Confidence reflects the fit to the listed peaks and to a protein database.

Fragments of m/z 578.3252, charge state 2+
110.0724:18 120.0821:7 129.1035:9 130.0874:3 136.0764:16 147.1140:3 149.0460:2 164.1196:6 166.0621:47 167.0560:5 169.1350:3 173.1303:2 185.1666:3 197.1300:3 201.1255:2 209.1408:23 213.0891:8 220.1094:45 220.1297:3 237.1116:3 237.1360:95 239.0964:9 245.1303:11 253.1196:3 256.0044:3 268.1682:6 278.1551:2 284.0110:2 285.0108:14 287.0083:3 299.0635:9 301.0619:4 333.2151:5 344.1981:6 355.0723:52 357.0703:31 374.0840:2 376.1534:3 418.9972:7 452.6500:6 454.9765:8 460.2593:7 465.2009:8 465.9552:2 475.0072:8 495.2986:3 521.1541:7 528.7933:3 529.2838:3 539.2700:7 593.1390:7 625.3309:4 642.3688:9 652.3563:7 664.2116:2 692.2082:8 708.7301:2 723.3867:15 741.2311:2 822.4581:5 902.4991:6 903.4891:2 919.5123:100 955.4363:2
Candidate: VHPVALNFMK
Chance of being right: 99%
Chemical formula: C54H86N14O12S; Calculated mass: 1154.6270 Da; Error: +7.6 ppm; Share of listed intensity explained: 46%; Organism: Homo sapiens; Measured neutral mass: 1154.636 Da; Stretches of unproven order: N7-F8
Fragment annotation:
110.0724 18 imm. H
120.0821 7 imm. F
129.1035 9 y(1)-H2O
130.0874 3 y(1)-NH3
136.0764 16 ?
147.1140 3 y(1)
149.0460 2 ?
164.1196 6 ?
166.0621 47 ?
167.0560 5 ?
169.1350 3 int. PV-CO
173.1303 2 ?
185.1666 3 ?
197.1300 3 int. PV
201.1255 2 ?
209.1408 23 a(2)
213.0891 8 ?
220.1094 45 ?
220.1297 3 ?
237.1116 3 ?
237.1360 95 b(2)
239.0964 9 ?
245.1303 11 ?
253.1196 3 ?
256.0044 3 ?
268.1682 6 int. PVA
278.1551 2 y(2)
284.0110 2 ?
285.0108 14 ?
287.0083 3 ?
299.0635 9 ?
301.0619 4 ?
333.2151 5 ?
344.1981 6 ?
355.0723 52 ?
357.0703 31 ?
374.0840 2 ?
376.1534 3 ?
418.9972 7 ?
452.6500 6 ?
454.9765 8 ?
460.2593 7 y(8)++
465.2009 8 ?
465.9552 2 ?
475.0072 8 ?
495.2986 3 int. PVALN
521.1541 7 ?
528.7933 3 y(9)++
529.2838 3 ?
539.2700 7 y(4)
593.1390 7 ?
625.3309 4 ?
642.3688 9 int. PVALNF
652.3563 7 y(5)
664.2116 2 ?
692.2082 8 ?
708.7301 2 ?
723.3867 15 y(6)
741.2311 2 ?
822.4581 5 y(7)
902.4991 6 ?
903.4891 2 ?
919.5123 100 y(8)
955.4363 2 ?

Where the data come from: Sample origin: Homo sapiens. For these spectra the fragmentation method was HCD.